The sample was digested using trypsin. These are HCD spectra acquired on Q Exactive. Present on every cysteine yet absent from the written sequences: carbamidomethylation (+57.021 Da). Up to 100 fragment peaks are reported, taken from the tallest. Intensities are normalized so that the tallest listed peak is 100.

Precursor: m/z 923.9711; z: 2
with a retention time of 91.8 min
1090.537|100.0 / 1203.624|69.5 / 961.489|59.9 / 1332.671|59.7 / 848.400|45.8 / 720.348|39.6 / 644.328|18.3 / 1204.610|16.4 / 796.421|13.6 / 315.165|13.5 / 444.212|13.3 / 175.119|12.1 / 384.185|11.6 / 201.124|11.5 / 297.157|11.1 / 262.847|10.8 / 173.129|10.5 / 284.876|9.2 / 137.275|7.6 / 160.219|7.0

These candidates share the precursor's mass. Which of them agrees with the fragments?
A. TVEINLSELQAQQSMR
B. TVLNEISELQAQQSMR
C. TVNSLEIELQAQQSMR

C, sequence TVNSLEIELQAQQSMR. Matches among the b and y ions: 6 for A, 6 for B and 10 for C.

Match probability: 0.99
Fragment matches:
1090.537 y9
1203.624 y10
961.489 y8
1332.671 y11
848.400 y7
720.348 y6
644.328 b6
315.165 b3
444.212 internal NSLE
175.119 y1
384.185 b4-H2O
201.124 b2
297.157 b3-H2O
173.129 a2